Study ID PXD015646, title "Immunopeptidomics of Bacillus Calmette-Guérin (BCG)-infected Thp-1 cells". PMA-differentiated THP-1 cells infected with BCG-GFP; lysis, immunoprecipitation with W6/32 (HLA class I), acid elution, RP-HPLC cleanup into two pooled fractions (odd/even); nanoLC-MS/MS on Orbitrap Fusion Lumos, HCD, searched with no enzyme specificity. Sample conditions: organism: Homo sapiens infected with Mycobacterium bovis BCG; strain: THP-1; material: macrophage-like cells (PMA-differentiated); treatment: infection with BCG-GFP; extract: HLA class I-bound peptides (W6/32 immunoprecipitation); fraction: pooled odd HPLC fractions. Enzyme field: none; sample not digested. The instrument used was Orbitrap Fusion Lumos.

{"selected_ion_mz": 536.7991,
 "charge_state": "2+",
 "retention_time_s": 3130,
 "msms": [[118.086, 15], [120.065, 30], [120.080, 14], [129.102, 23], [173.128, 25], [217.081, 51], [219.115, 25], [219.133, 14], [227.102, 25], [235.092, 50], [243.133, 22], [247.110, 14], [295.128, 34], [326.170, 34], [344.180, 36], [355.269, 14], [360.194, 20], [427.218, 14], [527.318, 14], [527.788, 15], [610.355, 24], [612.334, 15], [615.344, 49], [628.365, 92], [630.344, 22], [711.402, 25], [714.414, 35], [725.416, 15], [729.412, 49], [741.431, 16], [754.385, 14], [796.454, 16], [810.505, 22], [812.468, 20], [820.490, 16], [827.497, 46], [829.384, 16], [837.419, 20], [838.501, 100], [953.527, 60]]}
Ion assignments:
120.065  y1
235.092  y2
355.269  b3
527.318  b5
628.365  b6
725.416  b7
838.501  b8
953.527  b9
217.081  y2-H2O
427.218  y4-H2O
610.355  b6-H2O
820.490  b8-H2O
810.505  a8
527.788  precursor-H2O++
326.170  internal PID
Candidates, best first: {"KLIGDTPIDT": "99%"}
PTMs: none
Monoisotopic mass: 1071.5812 Da
Precursor error: +2.3 ppm
Share of listed intensity explained: 48%
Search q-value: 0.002
Neutral mass: 1071.584 Da
Stretches of unproven order: K1-I3, G4-D5